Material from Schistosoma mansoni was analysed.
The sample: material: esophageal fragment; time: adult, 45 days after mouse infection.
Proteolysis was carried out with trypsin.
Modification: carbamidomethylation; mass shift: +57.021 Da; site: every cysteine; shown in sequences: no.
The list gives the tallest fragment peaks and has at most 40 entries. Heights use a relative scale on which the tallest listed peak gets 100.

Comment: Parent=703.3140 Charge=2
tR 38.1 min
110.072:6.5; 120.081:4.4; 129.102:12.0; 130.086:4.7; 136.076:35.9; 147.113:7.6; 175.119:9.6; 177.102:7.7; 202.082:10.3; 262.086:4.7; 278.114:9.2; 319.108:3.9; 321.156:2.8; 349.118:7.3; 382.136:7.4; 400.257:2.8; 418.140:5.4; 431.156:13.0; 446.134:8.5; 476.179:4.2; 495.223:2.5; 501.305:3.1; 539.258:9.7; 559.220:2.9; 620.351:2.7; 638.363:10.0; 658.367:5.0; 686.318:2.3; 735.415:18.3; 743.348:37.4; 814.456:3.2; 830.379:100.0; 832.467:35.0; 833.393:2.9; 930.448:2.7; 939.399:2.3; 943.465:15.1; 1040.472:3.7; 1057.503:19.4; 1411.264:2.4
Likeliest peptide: SGGM[Oxidation]NLSGFSNYR
Assignment confidence: very high, 99%
Modified residues: oxidation on M4; Molecular formula: C58H88N18O21S; Calculated monoisotopic mass: 1404.6092 Da; Explained intensity: 63%; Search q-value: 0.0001; Species: Schistosoma mansoni; Precursor neutral mass: 1404.613 Da; Residues the ladder does not order: S1-G3, G8-F9, S10-Y12
Annotation: 175.119 [y1], 539.258 [y4], 743.348 [y6], 830.379 [y7], 943.465 [y8], 1057.503 [y9], 202.082 [b3], 349.118 [b4], 321.156 [y2-NH3], 1040.472 [y9-NH3], 446.134 [b5-NH3], 559.220 [b6-NH3], 262.086 [int(M[Oxidation]N)], 278.114 [int(NY)], 319.108 [int(GM[Oxidation]N)], 120.081 [imm(F)], 136.076 [imm(Y)]